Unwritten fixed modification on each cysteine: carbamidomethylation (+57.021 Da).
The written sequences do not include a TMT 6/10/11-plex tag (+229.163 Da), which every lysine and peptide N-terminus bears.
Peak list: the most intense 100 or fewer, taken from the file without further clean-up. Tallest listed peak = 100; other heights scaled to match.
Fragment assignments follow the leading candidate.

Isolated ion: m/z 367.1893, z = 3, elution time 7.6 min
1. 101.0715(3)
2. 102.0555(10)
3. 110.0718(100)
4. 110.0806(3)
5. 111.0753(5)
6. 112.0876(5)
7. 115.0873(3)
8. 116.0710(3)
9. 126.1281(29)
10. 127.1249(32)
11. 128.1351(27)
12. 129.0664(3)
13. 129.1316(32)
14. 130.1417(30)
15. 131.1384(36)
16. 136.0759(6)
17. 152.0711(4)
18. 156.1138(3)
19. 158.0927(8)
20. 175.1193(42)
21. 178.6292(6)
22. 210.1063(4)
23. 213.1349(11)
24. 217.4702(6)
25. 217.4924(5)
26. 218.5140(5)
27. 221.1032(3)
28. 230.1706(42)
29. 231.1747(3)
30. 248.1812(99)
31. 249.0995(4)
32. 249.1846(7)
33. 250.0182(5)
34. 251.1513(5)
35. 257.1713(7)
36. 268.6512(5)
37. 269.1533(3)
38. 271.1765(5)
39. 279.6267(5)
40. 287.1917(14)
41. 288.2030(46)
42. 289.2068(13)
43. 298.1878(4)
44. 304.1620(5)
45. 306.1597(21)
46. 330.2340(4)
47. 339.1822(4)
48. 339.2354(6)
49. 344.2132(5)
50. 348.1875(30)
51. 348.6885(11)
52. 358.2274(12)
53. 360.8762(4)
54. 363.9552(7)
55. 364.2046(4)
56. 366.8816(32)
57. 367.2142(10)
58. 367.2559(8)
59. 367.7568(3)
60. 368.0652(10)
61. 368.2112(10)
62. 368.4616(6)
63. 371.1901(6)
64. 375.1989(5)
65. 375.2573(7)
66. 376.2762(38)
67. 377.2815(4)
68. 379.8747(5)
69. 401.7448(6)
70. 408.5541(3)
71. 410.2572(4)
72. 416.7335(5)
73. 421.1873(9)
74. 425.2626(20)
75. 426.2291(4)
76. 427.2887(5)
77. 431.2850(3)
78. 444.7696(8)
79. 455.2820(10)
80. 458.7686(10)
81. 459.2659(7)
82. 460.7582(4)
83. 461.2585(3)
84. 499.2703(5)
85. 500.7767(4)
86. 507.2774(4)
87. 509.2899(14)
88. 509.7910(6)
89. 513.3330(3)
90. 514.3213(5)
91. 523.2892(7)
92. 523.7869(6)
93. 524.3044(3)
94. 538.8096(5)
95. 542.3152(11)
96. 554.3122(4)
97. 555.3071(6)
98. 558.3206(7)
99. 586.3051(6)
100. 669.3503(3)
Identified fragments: imm(H) at 110.0718, imm(H) iso1 at 111.0753, imm(R-NH3) at 112.0876, reporter ion at 126.1281, reporter ion at 127.1249, reporter ion at 128.1351, reporter ion at 129.1316, reporter ion at 130.1417, reporter ion at 131.1384, y1-NH3 at 158.0927, y1 at 175.1193, whole tag at 230.1706, whole tag iso1 at 231.1747, y4++ at 279.6267, b1 at 287.1917, y2 at 306.1597, y3 at 421.1873, a3 at 427.2887, b3 at 455.2820, a4 at 514.3213, b4-H2O at 524.3044, b4 at 542.3152
Peptide: GPASHDMR [0.98]
PTMs: only the fixed ones
Molecular formula: C42[13C]4H75N14[15N]O14S
Monoisotopic mass: 1098.5443 Da
Explained intensity: 41%
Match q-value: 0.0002
Species: Rattus norvegicus
Observed mass: 1098.546 Da

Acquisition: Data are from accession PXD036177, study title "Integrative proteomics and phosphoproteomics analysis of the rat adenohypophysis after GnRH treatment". Species of origin: Rattus norvegicus. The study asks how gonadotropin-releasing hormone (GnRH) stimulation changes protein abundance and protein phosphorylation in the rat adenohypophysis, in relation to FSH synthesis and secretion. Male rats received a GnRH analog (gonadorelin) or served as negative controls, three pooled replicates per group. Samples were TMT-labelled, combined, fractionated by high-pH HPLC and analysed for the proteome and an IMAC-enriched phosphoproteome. Digestion was done with trypsin. The mass spectrometer used was Q Exactive HF, with HCD as the fragmentation method.